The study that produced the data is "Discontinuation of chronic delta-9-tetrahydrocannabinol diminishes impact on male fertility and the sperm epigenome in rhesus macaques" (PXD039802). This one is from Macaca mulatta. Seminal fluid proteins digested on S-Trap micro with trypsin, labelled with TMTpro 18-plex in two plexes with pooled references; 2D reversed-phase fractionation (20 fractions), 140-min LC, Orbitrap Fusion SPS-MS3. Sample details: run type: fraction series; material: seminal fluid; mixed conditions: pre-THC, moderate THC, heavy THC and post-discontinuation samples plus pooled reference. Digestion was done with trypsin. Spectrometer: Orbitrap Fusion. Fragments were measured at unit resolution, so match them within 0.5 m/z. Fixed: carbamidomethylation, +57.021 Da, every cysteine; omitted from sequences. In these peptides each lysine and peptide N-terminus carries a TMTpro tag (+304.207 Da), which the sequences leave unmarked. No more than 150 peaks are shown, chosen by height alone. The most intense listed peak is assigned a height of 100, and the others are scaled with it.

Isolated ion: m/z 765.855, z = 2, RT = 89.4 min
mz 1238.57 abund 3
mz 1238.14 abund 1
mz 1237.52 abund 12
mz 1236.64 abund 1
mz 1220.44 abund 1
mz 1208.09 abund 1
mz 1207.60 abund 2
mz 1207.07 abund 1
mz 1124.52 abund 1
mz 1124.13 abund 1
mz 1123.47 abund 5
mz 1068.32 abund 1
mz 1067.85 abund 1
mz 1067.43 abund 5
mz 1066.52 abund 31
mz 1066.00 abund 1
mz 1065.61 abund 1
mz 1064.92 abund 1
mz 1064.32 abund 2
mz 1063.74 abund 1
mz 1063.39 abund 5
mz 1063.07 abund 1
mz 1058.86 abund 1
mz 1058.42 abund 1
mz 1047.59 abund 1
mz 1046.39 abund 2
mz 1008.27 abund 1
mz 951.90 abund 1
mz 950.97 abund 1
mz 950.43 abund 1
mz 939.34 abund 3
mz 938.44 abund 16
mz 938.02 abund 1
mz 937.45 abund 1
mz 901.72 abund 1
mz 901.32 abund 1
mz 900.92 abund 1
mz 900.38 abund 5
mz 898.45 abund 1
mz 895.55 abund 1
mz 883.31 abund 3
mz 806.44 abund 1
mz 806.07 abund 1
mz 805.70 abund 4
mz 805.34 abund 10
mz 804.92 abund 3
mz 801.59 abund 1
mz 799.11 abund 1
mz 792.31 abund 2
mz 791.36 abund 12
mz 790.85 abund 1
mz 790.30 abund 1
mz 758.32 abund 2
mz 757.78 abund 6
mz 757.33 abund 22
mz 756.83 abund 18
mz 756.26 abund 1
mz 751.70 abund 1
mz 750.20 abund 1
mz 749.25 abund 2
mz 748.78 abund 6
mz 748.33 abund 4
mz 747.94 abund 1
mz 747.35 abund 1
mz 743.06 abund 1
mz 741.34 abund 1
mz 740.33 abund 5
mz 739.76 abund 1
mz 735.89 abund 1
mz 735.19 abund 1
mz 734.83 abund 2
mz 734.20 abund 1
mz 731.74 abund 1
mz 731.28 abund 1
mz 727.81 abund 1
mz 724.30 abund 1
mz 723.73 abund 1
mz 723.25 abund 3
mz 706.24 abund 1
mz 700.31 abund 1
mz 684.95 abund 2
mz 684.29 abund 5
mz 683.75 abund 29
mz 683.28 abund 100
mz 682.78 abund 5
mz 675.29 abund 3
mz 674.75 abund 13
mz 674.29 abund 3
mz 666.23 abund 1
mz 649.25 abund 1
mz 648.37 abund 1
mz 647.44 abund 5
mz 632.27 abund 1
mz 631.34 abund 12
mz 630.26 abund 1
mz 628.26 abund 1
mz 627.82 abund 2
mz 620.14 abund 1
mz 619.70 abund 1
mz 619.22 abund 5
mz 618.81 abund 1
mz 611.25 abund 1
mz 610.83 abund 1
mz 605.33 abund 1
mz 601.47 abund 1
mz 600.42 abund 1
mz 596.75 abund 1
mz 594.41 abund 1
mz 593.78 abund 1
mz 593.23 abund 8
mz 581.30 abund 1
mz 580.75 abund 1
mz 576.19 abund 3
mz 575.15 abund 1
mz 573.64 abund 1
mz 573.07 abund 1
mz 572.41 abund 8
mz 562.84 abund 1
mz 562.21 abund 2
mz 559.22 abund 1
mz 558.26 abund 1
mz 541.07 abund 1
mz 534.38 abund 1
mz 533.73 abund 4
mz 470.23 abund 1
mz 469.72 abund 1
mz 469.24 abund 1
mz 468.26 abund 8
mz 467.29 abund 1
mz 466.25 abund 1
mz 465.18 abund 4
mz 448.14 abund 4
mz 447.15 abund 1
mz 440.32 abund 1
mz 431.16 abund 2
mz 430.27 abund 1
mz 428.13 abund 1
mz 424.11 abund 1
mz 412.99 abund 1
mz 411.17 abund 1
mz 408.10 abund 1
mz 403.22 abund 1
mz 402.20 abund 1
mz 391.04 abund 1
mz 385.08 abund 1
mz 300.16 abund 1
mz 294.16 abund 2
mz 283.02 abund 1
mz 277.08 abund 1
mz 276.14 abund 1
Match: YYCFQGNQF, probability 99%
PTMs: only the fixed ones; Matched intensity: 35%; Cleavages seen: 7 of 8; Precursor neutral mass: 1529.695 Da; Order not fixed by the main ion series: Q8-F9
Fragment matches: y4 465.18, y5 593.23, y6 740.33, y7 900.38, y8 1063.39, b1 468.26, b2 631.34, b3 791.36, b4 938.44, b5 1066.52, b6 1123.47, b7 1237.52, y4-NH3 448.14, y5-NH3 576.19, y6-NH3 723.25, y7-NH3 883.31, y8-NH3 1046.39, parent-H2O²⁺ 756.83, y4 iso1 466.25, b1 iso1 469.24, b2 iso1 632.27, y6 iso1 741.34, b3 iso1 792.31, b4 iso1 939.34, b5 iso1 1067.43